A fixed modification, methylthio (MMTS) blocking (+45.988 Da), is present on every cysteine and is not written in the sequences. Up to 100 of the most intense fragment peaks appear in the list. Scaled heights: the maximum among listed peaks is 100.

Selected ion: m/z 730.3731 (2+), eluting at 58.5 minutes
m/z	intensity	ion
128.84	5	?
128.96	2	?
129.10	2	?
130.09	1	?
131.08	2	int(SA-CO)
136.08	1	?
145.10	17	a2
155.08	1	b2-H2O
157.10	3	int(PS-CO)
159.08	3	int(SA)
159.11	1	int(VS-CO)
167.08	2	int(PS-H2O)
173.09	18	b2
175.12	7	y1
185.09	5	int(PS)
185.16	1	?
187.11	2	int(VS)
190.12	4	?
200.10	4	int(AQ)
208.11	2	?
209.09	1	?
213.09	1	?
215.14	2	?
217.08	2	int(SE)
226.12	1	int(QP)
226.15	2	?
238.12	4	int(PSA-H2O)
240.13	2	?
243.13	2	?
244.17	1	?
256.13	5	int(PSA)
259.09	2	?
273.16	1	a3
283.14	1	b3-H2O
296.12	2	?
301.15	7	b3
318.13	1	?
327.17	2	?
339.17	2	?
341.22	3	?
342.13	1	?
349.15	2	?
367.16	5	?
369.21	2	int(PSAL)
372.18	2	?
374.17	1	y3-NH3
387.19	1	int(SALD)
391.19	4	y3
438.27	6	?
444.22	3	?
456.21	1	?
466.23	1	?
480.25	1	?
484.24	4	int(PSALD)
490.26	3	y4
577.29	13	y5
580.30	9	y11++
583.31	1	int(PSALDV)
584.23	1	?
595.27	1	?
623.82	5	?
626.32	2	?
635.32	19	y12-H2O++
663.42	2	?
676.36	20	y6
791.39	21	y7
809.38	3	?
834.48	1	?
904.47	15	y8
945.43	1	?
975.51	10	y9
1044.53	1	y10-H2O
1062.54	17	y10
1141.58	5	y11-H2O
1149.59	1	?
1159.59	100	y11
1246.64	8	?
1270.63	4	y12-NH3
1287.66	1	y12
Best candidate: TAQPSALDVSVSER
Confidence: confident
Molecular formula: C60H102N18O24; Explained intensity: 79%; Bond coverage: 11 of 13; Protein's organism: Marchantia polymorpha; Precursor neutral mass: 1458.732 Da; Order not fixed by the main ion series: T1-A2, S12-E13

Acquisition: Taxonomy: Marchantia polymorpha. The peptides result from digestion with trypsin. For these measurements the instrument was Orbitrap Exploris 480 and fragmentation was done by HCD.